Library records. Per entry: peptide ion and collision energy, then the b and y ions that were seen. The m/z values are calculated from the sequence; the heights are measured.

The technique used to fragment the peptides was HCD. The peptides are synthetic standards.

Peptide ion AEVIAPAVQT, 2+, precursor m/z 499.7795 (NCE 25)
	120.066 496 (y1)
	201.087 999 (b2)
	248.124 412 (y2)
	300.155 896 (b3)
	347.193 56 (y3)
	413.239 342 (b4)
	484.277 462 (b5)
	515.282 846 (y5)
	586.320 513 (y6)
	652.366 609 (b7)
	699.404 94 (y7)
	751.435 278 (b8)
	879.493 108 (b9)

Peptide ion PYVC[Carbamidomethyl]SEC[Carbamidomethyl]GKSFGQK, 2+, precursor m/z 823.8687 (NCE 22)
	147.113 121 (y1)
	261.123 330 (b2)
	332.193 161 (y3)
	360.192 345 (b3)
	479.261 170 (y4)
	520.222 163 (b4)
	566.293 386 (y5)
	644.276 166 (y11^2)
	693.811 999 (y12^2)
	736.297 145 (b6)
	750.816 155 (b13^2)
	775.342 366 (y13^2)
	911.440 281 (y8)
	1081.444 178 (b9)
	1127.515 433 (y10)
	1287.546 680 (y11)
	1386.614 261 (y12)

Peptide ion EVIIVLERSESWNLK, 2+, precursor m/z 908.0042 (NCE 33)
	147.113 482 (y1)
	229.118 999 (b2)
	260.197 368 (y2)
	342.202 967 (b3)
	374.240 323 (y3)
	455.286 379 (b4)
	554.355 146 (b5)
	560.319 130 (y4)
	574.788 51 (y9^2)
	631.330 101 (y10^2)
	647.351 188 (y5)
	737.407 200 (y12^2)
	776.394 32 (y6)
	793.949 259 (y13^2)
	843.483 106 (y14^2)
	863.426 50 (y7)
	952.583 105 (b8)
	1019.527 127 (y8)
	1148.569 397 (y9)
	1168.657 250 (b10)
	1255.689 252 (b11)
	1261.654 459 (y10)
	1360.722 496 (y11)
	1441.769 239 (b12)
	1473.806 271 (y12)
	1555.812 273 (b13)
	1586.890 57 (y13)

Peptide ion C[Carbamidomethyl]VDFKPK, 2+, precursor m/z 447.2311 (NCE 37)
	147.113 408 (y1)
	244.166 999 (y2)
	260.106 125 (b2)
	372.261 126 (y3)
	375.133 149 (b3)
	519.329 114 (y4)
	634.356 553 (y5)
	733.424 52 (y6)

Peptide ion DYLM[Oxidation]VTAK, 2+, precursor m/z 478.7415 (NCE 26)
	147.113 59 (y1)
	218.150 74 (y2)
	279.098 347 (b2)
	283.154 4 (y5^2)
	319.198 133 (y3)
	339.696 157 (y6^2)
	392.182 66 (b3)
	418.266 184 (y4)
	421.228 73 (y7^2)
	539.217 39 (b4)
	565.301 532 (y5)
	638.285 8 (b5)
	678.385 999 (y6)
	739.333 4 (b6)
	841.449 11 (y7)

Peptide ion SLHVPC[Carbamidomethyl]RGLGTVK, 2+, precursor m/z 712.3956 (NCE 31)
	147.113 66 (y1)
	201.123 15 (b2)
	246.181 30 (y2)
	338.182 751 (b3)
	347.229 10 (y3)
	404.250 29 (y4)
	437.251 293 (b4)
	494.274 24 (y9^2)
	539.285 35 (b10^2)
	543.808 27 (y10^2)
	574.356 13 (y6)
	589.809 70 (b11^2)
	612.338 273 (y11^2)
	639.343 43 (b12^2)
	668.880 17 (y12^2)
	850.435 10 (b7)
	890.488 14 (y8)
	987.540 999 (y9)
	1020.541 26 (b9)
	1077.562 19 (b10)
	1086.609 170 (y10)
	1178.610 29 (b11)
	1223.668 27 (y11)
	1277.678 32 (b12)

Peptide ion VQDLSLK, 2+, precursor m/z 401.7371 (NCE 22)
	147.113 49 (y1)
	228.134 276 (b2)
	260.197 28 (y2)
	343.161 40 (b3)
	347.229 67 (y3)
	352.203 83 (y6^2)
	456.245 4 (b4)
	460.313 90 (y4)
	543.277 7 (b5)
	575.340 999 (y5)
	656.361 2 (b6)
	703.398 669 (y6)